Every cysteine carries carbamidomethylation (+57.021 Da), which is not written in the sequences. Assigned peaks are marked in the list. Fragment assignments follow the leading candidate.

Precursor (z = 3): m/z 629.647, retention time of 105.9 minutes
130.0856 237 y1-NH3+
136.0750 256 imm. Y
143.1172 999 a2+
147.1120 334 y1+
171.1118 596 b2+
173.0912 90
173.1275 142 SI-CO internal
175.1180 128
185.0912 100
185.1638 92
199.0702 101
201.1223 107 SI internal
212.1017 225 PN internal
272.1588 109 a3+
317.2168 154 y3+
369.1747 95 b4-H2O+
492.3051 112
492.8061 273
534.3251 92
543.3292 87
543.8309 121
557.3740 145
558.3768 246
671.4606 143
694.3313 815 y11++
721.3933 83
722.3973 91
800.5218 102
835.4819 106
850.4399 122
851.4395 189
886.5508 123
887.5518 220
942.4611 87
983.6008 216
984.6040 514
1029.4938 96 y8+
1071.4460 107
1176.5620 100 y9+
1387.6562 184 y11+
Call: GLESIPNFYYRDDGLK
Certainty: high, 90%
PTMs: none; Chemical formula: C86H127N21O27; Theoretical neutral mass: 1885.9210 Da; Neutral mass: 1885.919 Da; Stretches of unproven order: G1-L2, E3-I5, P6-N7, Y9-D13, G14-L15

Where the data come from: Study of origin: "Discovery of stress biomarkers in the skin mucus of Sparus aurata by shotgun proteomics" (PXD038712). Sample source (organism): Sparus aurata. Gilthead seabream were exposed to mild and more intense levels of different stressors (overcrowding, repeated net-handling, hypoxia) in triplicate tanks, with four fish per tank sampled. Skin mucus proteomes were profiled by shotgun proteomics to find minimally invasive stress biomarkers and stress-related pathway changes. Proteolysis: trypsin. The data come from Q Exactive.